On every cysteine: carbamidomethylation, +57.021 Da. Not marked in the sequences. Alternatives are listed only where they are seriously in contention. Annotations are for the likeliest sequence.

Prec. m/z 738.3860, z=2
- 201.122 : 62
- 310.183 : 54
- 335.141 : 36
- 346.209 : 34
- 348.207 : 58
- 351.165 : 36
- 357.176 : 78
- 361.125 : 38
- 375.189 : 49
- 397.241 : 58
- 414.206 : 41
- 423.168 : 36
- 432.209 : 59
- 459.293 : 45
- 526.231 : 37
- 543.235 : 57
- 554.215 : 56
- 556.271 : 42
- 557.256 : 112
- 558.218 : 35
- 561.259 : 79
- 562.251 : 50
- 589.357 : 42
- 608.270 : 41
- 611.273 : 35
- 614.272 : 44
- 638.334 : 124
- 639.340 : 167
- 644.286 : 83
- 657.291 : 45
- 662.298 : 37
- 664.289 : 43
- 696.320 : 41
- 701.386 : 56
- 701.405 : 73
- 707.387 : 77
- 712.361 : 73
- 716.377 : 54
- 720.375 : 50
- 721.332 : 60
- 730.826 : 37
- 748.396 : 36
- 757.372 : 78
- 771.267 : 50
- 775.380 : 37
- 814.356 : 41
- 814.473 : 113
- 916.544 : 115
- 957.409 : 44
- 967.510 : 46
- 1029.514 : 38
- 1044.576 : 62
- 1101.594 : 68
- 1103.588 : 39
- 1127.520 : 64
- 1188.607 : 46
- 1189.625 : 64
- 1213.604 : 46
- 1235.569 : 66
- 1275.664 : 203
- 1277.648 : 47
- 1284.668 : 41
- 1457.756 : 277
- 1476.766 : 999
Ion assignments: 201.122 = b2+, 346.209 = y3+, 357.176 = b4-H2O+, 375.189 = b4+, 414.206 = b5-H2O+, 432.209 = b5+, 459.293 = y4+, 543.235 = b6-H2O+, 561.259 = b6+, 638.334 = y12++, 644.286 = b7-H2O+, 662.298 = b7+, 701.386 = y6+, 757.372 = b8-H2O+, 775.380 = b8+, 814.473 = y7+, 1044.576 = y9+, 1101.594 = y10+, 1188.607 = y11+, 1275.664 = y12+
Match: TVSSGETINQIAQK
Certainty: high
Monoisotopic mass: 1474.7627 Da | Mass error: -3.6 ppm | Backbone bonds with an ion: 9 of 13 | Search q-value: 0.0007

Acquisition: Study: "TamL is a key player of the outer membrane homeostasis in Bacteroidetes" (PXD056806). Species sampled: Flavobacterium johnsoniae. Sample details: medium: CYE medium. Digest: trypsin. Spectra from timsTOF Pro.